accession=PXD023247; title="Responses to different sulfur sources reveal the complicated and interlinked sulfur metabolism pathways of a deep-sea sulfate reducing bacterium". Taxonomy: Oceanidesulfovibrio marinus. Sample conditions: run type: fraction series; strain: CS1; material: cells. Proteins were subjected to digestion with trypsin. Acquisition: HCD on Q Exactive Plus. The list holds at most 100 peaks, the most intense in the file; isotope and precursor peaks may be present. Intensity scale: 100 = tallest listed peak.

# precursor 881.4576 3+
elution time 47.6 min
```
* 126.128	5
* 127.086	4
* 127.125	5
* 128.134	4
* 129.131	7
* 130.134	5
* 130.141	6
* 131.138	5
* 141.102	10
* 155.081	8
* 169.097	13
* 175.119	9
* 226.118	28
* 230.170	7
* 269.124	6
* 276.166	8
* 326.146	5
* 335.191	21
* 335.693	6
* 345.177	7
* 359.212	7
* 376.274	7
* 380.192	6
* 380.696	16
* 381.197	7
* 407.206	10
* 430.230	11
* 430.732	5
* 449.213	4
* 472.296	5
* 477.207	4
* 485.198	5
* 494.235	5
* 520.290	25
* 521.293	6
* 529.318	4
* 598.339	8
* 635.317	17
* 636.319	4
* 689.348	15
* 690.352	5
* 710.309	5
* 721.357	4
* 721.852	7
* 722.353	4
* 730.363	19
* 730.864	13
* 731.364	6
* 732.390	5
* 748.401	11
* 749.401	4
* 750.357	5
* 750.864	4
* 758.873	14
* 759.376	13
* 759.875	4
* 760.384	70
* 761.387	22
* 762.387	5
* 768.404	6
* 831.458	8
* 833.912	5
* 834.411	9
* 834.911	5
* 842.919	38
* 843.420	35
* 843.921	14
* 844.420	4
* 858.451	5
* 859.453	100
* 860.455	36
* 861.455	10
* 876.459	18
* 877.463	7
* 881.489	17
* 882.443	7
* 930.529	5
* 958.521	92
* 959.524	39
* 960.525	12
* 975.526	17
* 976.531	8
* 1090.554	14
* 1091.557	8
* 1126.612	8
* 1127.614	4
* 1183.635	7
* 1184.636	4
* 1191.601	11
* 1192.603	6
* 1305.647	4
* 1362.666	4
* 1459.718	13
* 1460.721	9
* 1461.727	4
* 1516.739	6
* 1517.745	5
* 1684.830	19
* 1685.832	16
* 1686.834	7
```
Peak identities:
y1	175.119
y2	276.166
y3	407.206
y4	520.290
y5	635.317
y6	748.401
y7	876.459
y8	975.526
y9	1090.554
y10	1191.601
y11	1305.647
y12	1362.666
y13	1459.718
y13++	730.363
y14	1516.739
y14++	758.873
y16	1684.830
y16++	842.919
b1	359.212
b2	472.296
b3	529.318
b4	689.348
b5	760.384
b6	859.453
b7	958.521
b9	1126.612
b10	1183.635
y7-H2O	858.451
y13-H2O++	721.357
y13-NH3++	721.852
y14-NH3++	750.357
y16-H2O++	833.912
y16-NH3++	834.411
a5	732.390
a6	831.458
a7	930.529
GP-CO internal	127.086
PA-CO internal	141.102
GP internal	155.081
PA internal	169.097
PAG internal	226.118
PGN internal	269.124
GPGN internal	326.146
PAGPG internal	380.192
PGNTD internal	485.198
PAGPGN internal	494.235
intact tag	230.170
tag reporter	126.128
tag reporter	127.125
tag reporter	128.134
tag reporter	129.131
tag reporter	130.134
tag reporter	130.141
tag reporter	131.138
y4 iso1	521.293
y5 iso1	636.319
b4 iso1	690.352
y13-NH3++ iso1	722.353
y13++ iso1	730.864
y13++ iso2	731.364
y6 iso1	749.401
y14-NH3++ iso1	750.864
y14++ iso1	759.376
y14++ iso2	759.875
b5 iso1	761.387
b5 iso2	762.387
y16-NH3++ iso1	834.911
y16++ iso1	843.420
y16++ iso2	843.921
y16++ iso3	844.420
b6 iso1	860.455
b6 iso2	861.455
y7 iso1	877.463
b7 iso1	959.524
b7 iso2	960.525
y8 iso1	976.531
y9 iso1	1091.557
b9 iso1	1127.614
b10 iso1	1184.636
y10 iso1	1192.603
y13 iso1	1460.721
y13 iso2	1461.727
y14 iso1	1517.745
y16 iso1	1685.832
y16 iso2	1686.834
Match: [TMT6plex]-ELGC[Carbamidomethyl]AVVPAGPGNTDVQIDLMTR
Estimated confidence: confident, 99%
Next best: -
PTMs: a TMT 6/10/11-plex tag on the N-terminus and carbamidomethylation on C4 | Elemental formula: C109[13C]4H189N30[15N]O37S2 | Matched intensity: 89% | Bonds covered: 21 of 22 | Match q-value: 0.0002 | Measured neutral mass: 2641.351 Da